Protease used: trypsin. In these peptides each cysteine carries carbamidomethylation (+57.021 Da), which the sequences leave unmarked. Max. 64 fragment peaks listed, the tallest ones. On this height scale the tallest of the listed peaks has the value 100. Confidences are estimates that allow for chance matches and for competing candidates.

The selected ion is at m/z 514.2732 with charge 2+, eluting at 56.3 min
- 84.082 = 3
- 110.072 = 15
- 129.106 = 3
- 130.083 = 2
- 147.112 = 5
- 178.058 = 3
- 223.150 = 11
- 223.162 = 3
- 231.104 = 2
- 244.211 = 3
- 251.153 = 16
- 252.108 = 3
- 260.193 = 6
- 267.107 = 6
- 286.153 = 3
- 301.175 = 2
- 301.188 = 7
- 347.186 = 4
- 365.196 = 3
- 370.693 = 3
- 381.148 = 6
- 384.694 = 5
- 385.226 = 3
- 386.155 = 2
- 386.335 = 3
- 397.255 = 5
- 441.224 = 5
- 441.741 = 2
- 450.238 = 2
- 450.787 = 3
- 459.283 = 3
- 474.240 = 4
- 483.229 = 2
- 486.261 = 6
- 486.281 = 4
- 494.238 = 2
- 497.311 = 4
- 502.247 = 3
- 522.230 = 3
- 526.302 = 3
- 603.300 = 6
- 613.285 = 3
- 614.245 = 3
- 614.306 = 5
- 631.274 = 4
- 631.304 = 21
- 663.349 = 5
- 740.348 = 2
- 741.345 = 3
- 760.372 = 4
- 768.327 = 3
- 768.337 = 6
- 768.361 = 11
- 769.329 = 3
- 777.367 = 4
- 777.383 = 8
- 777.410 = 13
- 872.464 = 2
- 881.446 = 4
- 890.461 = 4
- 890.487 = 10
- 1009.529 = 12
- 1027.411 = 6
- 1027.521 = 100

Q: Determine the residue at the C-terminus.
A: Lysine, symbol K.

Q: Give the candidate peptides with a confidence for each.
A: HLNHEHLK - 99%

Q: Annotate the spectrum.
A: y1 = 147.11 | y2 = 260.19 | y3 = 397.26 | y4 = 526.30 | y5 = 663.35 | y6 = 777.41 | y7 = 890.49 | b2 = 251.15 | b3 = 365.20 | b4 = 502.25 | b5 = 631.30 | b6 = 768.36 | b7 = 881.45 | b7++ = 441.22 | y6-NH3 = 760.37 | y7-H2O = 872.46 | b3-H2O = 347.19 | b5-H2O = 613.29 | a5 = 603.30 | int. LNHE = 494.24 | immonium K-NH3 = 84.08 | immonium H = 110.07